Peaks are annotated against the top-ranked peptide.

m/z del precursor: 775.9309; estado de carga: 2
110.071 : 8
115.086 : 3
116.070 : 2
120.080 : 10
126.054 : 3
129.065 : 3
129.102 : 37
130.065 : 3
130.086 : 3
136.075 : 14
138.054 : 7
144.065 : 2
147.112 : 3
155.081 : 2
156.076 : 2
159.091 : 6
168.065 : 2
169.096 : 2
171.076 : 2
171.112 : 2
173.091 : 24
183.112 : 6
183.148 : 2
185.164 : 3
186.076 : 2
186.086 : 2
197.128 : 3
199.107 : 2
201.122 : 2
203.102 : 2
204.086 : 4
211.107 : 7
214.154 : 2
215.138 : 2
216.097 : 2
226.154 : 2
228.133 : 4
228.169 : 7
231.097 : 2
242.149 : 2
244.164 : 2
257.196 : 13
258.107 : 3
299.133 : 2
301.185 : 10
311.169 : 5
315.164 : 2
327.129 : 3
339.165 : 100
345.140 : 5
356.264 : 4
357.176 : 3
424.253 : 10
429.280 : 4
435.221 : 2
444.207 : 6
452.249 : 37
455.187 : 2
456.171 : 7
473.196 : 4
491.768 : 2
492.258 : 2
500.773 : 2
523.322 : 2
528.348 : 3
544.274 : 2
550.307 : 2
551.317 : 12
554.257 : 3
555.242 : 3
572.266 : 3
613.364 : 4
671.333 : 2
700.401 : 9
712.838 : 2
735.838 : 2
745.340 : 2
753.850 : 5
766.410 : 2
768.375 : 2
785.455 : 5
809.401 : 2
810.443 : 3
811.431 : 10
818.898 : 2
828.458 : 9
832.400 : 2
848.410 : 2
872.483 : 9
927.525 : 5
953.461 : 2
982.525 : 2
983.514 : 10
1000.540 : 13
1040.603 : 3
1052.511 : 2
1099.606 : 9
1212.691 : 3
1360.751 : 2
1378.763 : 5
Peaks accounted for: int(GA) 129.07, y2-H2O 155.08, y2 173.09, a2 183.11, b2 211.11, int(QL-CO) 214.15, int(QS) 216.10, int(KP) 226.15, int(VQ) 228.13, int(VK) 228.17, int(QL) 242.15, int(KK) 257.20, int(GAE) 258.11, y3 301.19, a3 311.17, int(VQS) 315.16, b3 339.17, int(SGAE) 345.14, int(VKK) 356.26, int(GAEV) 357.18, a4 424.25, y4 429.28, b4-NH3 435.22, b4 452.25, y10-H2O++ 491.77, y10-NH3++ 492.26, y10++ 500.77, a5 523.32, y5 528.35, y11++ 550.31, b5 551.32, b7 766.41, y8 785.46, y9 872.48, y10-H2O 982.53, y10-NH3 983.51, y10 1000.54, y11 1099.61, y12 1212.69, b13-H2O 1360.75, b13 1378.76
Assignment: [-17.0265]-QVQLVQSGAEVKKPG, probability 0.99
Formula: C68H115N19O22
Calculated monoisotopic mass: 1549.8464 Da
Precursor mass error: +0.5 ppm
Explained intensity: 59%
Bond coverage: 10 of 14
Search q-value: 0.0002
Observed mass: 1549.847 Da

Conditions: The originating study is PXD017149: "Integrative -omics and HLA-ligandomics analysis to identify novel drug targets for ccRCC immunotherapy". The specimen is from Homo sapiens. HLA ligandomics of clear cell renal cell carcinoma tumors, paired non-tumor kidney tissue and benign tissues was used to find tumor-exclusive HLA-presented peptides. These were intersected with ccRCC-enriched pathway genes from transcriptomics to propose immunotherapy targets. Experimental condition: material: tumor tissue; clinical group: clear cell renal cell carcinoma; extract: HLA class II peptides (Tü39 and L243 immunoprecipitation). The peptides were analyzed without enzymatic digestion. Fragmentation: HCD; instrument: LTQ Orbitrap.